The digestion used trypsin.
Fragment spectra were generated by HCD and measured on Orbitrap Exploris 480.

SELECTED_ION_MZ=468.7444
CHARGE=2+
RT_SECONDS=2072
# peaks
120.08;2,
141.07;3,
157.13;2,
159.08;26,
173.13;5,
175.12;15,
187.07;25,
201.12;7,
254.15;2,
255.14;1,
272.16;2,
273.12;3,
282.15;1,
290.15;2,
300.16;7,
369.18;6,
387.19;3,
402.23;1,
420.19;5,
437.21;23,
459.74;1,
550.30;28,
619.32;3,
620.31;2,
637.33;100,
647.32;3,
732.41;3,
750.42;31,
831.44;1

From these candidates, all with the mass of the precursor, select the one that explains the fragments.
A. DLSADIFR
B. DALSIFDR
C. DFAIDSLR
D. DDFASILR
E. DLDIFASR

Option B: DALSIFDR. How many b and y ions does each candidate match? 3 for A, 9 for B, 1 for C, 1 for D and 1 for E.

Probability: 0.99
Labelled peaks: 120.08 (F immonium), 159.08 (a2), 173.13 (int(LS-CO)), 175.12 (y1), 187.07 (b2), 201.12 (int(LS)), 272.16 (a3), 273.12 (y2-NH3), 282.15 (b3-H2O), 290.15 (y2), 300.16 (b3), 369.18 (b4-H2O), 387.19 (b4), 420.19 (y3-NH3), 437.21 (y3), 459.74 (precursor-H2O++), 550.30 (y4), 619.32 (y5-H2O), 620.31 (y5-NH3), 637.33 (y5), 732.41 (y6-H2O), 750.42 (y6)